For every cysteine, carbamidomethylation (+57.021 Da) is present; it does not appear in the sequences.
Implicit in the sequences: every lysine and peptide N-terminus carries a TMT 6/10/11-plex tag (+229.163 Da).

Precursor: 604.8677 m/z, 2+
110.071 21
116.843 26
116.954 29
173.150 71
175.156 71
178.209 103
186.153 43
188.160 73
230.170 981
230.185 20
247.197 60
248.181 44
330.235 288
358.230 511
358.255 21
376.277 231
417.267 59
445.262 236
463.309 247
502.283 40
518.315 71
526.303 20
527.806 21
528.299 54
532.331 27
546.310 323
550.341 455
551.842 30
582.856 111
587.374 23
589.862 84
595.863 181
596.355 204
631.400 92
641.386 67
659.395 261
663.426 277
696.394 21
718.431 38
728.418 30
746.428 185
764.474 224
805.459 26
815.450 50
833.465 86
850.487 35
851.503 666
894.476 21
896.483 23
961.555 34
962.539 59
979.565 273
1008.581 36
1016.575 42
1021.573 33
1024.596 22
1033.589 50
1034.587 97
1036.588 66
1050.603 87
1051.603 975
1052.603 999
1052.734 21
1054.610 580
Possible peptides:
1. QSTLSSK | firm, 99%
Mods: only the fixed ones
Elemental formula: C46[13C]8H95N11[15N]2O17
Precursor error: +2.5 ppm
Intensity explained: 57%
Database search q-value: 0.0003
Taxon: Felis catus
Peak identities: 376.277 y1 +K | 463.309 y2 +S | 550.341 y3 +S | 663.426 y4 +L | 764.474 y5 +T | 851.503 y6 +S | 358.230 b1 +Q | 445.262 b2 +S | 546.310 b3 +T | 659.395 b4 +L | 746.428 b5 +S | 833.465 b6 +S | 532.331 y3-H2O | 528.299 b3-H2O | 641.386 b4-H2O | 728.418 b5-H2O | 815.450 b6-H2O | 330.235 a1 | 417.267 a2 | 518.315 a3 | 631.400 a4 | 718.431 a5 | 805.459 a6 | 595.863 p-H2O(2+) | 596.355 p-NH3(2+) | 230.170 whole tag

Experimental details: Sample origin: Felis catus. The proteins were cleaved with trypsin. The mass spectrometer was Orbitrap Fusion Lumos.